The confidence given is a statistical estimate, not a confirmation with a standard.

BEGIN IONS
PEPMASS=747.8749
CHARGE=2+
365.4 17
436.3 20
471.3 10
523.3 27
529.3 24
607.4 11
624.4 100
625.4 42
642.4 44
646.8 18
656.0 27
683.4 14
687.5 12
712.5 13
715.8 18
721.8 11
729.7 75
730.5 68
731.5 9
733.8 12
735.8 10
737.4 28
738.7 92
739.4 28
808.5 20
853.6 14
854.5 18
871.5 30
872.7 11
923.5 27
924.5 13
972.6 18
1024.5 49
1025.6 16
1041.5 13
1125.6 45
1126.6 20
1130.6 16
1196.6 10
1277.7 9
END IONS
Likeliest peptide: ALNATTDAITSAM(+15.99)AK
Confidence in the match: near certain
Molecular formula: C61H107N17O24S; Intensity explained: 66%; Backbone bonds with an ion: 13 of 14; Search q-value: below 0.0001; Observed mass: 1493.735 Da
Interpreted peaks: y4 (436.3); y5 (523.3); y6 (624.4); y7 (737.4); y8 (808.5); y9 (923.5); y10 (1024.5); y11 (1125.6); y12 (1196.6); y13++ (656.0); y14++ (712.5); b5 (471.3); b7 (687.5); b9 (871.5); b10 (972.6); b12 (1130.6); b13 (1277.7); y6-NH3 (607.4); b9-H2O (853.6); b9-NH3 (854.5); b11-H2O (1041.5); prec-H2O++ (738.7); y6 M+1 (625.4); y9 M+1 (924.5); y10 M+1 (1025.6); y11 M+1 (1126.6)

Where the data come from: The study covers Bathymodiolus thermophilus and Bathymodiolus azoricus. Experimental condition: material: gill tissue. Proteolysis was carried out with trypsin. MS2 resolution: low (0.5 m/z tolerance).